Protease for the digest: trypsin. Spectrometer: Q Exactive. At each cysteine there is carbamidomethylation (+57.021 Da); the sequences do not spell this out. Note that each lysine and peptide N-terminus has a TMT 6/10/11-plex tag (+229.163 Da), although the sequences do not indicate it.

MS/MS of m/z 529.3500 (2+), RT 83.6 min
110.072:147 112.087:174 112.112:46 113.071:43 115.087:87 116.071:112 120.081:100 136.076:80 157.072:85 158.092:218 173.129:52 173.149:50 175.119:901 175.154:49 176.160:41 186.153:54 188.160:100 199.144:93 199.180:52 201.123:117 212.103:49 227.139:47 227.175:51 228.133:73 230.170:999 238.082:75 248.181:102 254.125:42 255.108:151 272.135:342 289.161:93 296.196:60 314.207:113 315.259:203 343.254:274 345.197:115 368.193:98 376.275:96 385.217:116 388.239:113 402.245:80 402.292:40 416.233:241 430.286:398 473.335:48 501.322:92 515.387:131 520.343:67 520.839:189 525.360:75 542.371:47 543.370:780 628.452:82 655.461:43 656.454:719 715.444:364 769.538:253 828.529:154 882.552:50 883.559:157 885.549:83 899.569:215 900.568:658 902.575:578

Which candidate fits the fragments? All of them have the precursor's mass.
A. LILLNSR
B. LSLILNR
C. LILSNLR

B - LSLILNR.

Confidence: 0.99
Ion assignments: R-NH3 immonium at 112.087, y(1)-NH3 at 158.092, SL-CO internal at 173.129, y(1) at 175.119, LI-CO internal at 199.180, SL internal at 201.123, LI internal at 227.175, LN internal at 228.133, cleaved tag at 230.170, y(2)-NH3 at 272.135, y(2) at 289.161, SLI-H2O internal at 296.196, SLI internal at 314.207, a(1) at 315.259, b(1) at 343.254, y(3)-NH3 at 385.217, y(3) at 402.245, a(2) at 402.292, b(2) at 430.286, prec-H2O^2+ at 520.343, prec-NH3^2+ at 520.839, b(3)-H2O at 525.360, b(3) at 543.370, b(4) at 656.454, y(6) at 715.444, b(5) at 769.538